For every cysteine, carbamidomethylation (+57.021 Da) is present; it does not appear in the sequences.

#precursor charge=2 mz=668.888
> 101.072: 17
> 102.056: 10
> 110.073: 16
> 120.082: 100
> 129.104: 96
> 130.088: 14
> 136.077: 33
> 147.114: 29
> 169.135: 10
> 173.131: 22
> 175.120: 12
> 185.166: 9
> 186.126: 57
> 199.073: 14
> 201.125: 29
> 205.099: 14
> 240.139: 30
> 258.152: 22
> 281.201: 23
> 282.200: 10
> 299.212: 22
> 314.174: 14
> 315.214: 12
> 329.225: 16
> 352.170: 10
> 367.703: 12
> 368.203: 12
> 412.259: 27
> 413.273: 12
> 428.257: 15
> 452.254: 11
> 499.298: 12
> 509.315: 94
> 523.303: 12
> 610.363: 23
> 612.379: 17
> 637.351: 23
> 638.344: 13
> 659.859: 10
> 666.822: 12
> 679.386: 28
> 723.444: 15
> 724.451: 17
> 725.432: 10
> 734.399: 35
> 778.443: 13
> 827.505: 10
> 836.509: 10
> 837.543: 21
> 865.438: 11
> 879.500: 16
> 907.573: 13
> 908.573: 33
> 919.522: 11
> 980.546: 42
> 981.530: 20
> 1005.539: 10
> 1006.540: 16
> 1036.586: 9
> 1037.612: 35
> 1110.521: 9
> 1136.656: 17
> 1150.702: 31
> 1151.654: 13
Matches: {"VTGVTTVGVAYAAK": 0.99}
Modifications: none
Elemental formula: C60H101N15O19
Monoisotopic mass: 1335.7398 Da
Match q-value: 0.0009
Peptide ends: one end was not made by the enzyme
Annotated peaks:
- y1-H2O, 129.104
- y1-NH3, 130.088
- imm Y, 136.077
- y1, 147.114
- a2, 173.131
- b2, 201.125
- b3-H2O, 240.139
- b3, 258.152
- y4, 452.254
- y7, 679.386
- y8, 778.443
- y9, 879.500
- y10, 980.546
- y12, 1136.656

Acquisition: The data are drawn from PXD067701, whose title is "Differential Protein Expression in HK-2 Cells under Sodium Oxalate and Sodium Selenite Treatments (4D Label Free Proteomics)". The sample was prepared from Homo sapiens. Proteolysis was carried out with trypsin. For these measurements the instrument was Q Exactive and fragmentation was done by HCD.